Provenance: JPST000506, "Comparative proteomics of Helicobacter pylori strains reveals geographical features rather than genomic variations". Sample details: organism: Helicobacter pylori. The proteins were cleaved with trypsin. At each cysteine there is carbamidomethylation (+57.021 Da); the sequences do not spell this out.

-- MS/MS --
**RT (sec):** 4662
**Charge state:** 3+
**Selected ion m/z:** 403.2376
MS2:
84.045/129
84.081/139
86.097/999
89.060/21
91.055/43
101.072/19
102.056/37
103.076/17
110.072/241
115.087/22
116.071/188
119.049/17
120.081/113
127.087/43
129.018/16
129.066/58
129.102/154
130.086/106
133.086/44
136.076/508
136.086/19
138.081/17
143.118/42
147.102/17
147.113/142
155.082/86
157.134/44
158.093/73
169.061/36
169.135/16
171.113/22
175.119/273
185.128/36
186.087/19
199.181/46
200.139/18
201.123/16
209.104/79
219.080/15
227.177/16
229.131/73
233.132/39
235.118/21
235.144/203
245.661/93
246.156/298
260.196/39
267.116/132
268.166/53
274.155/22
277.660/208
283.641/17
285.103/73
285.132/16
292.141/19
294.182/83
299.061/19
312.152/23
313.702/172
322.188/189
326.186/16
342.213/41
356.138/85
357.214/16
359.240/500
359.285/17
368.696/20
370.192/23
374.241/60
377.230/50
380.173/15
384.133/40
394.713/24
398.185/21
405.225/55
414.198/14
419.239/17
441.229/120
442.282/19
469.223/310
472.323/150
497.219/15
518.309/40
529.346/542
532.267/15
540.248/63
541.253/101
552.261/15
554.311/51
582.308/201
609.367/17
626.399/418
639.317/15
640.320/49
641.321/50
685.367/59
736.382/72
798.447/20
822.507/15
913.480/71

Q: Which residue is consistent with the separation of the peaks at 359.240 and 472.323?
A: The peaks are 113.083 apart, matching leucine or isoleucine (L/I) with residue mass 113.084.

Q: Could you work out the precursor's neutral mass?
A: 1206.691 Da, where the mass equals 3 times (m/z − 1.00728).

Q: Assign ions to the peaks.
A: 175.119 = y1 +R | 246.156 = y2 +A | 359.240 = y3 +I | 472.323 = y4 +L | 529.346 = y5 +G | 626.399 = y6 +P | 313.702 = y6++ | 185.128 = b2 +IA | 322.188 = b3 +H | 469.223 = b4 +M(ox) | 235.118 = b4++ | 582.308 = b5 +I | 736.382 = b7 +PG | 368.696 = b7++ | 158.093 = y1-NH3 | 229.131 = y2-NH3 | 342.213 = y3-NH3 | 609.367 = y6-NH3 | 405.225 = b4-CH4SO | 518.309 = b5-CH4SO | 157.134 = a2 | 441.229 = a4 | 554.311 = a5 | 127.087 = PG-CO internal | 143.118 = GL-CO internal | 155.082 = PG internal | 171.113 = GL internal | 199.181 = LI-CO internal | 209.104 = AH internal | 227.177 = LI internal | 268.166 = IPG internal | 285.103 = HM(ox) internal | 356.138 = AHM(ox) internal | 398.185 = HM(ox)I internal | 86.097 = Imm-L/I | 110.072 = Imm-H

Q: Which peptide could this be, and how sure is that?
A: IAHM(ox)IPGLIAR
Match confidence: 0.99